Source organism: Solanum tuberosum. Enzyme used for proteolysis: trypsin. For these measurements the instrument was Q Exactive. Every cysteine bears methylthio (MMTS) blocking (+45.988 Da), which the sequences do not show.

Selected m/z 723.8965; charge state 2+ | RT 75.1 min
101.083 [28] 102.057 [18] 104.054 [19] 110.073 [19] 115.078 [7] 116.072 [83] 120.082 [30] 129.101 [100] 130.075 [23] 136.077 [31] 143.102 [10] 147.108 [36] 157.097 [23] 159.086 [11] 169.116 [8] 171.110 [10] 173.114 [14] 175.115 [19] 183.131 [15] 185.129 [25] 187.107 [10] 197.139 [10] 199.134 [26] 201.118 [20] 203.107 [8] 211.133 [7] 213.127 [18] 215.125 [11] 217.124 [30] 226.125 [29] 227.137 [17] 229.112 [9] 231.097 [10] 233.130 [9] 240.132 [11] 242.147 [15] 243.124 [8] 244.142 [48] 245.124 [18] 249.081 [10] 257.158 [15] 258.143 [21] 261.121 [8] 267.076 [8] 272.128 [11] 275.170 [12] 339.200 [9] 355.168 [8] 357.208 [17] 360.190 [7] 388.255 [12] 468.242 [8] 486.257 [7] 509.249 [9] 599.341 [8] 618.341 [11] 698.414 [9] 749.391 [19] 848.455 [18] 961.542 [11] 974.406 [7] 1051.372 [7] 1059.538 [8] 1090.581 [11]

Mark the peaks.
{"y1-H2O": 129.101, "y2-NH3": 258.143, "immonium M": 104.054, "y6": 749.391, "y7": 848.455, "b3": 357.208, "y3": 388.255, "y2": 275.170, "y5": 618.341, "y9": 1090.581, "y8": 961.542, "b3-H2O": 339.200, "b6": 698.414, "b9": 1059.538, "b4-H2O": 468.242, "b5": 599.341, "b4": 486.257}

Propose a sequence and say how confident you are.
{"KDIELVMTELQK": "99%"}

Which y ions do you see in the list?
y2, y3, y5, y6, y7, y8 and y9.

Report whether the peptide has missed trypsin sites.
The sequence shows 1: after K1.

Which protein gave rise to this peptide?
F-ATPase gamma subunit (KY290_018790, A0ABQ7VF72), residues 162 to 173; the same sequence is also encoded elsewhere (other genes: 2).

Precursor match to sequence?
The theoretical value, m/z 723.8973, yields a relative error of -1.0 ppm.